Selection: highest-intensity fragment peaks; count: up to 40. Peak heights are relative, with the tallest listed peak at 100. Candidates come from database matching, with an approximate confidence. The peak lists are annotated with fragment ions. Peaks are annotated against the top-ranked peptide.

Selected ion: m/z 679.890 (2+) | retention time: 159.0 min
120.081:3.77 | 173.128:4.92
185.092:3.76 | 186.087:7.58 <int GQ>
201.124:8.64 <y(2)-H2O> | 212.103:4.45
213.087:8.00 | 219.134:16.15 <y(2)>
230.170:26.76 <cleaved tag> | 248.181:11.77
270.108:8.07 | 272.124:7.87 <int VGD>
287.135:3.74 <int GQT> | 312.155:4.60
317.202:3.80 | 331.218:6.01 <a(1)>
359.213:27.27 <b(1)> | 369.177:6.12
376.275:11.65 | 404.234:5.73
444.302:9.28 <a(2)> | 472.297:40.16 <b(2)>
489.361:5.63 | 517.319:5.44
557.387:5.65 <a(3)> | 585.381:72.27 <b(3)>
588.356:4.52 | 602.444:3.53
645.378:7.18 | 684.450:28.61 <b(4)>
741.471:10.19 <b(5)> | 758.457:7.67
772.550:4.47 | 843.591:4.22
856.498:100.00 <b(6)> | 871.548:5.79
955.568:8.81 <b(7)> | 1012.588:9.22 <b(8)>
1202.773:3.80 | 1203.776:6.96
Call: [TMT6plex]-EILVGDVGQTV, near certain
Chemical formula: C57[13C]4H104N13[15N]O20
Calculated mass: 1357.7656 Da
Share of listed intensity explained: 74%
Backbone bonds with an ion: 9 of 10
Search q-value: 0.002
Protein: Cofilin-1 (CFL1, P23528)
Position in protein: 54-64

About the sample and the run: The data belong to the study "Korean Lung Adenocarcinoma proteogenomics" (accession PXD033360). The sample analysed here came from Homo sapiens. The sample: material: lung tissue; clinical group: never-smoker lung adenocarcinoma without EGFR or ALK alteration; extract: tryptic peptides, high-pH reversed-phase fraction, global proteome; fraction: 6. Protease used: trypsin. Recorded with HCD fragmentation (instrument: Q Exactive).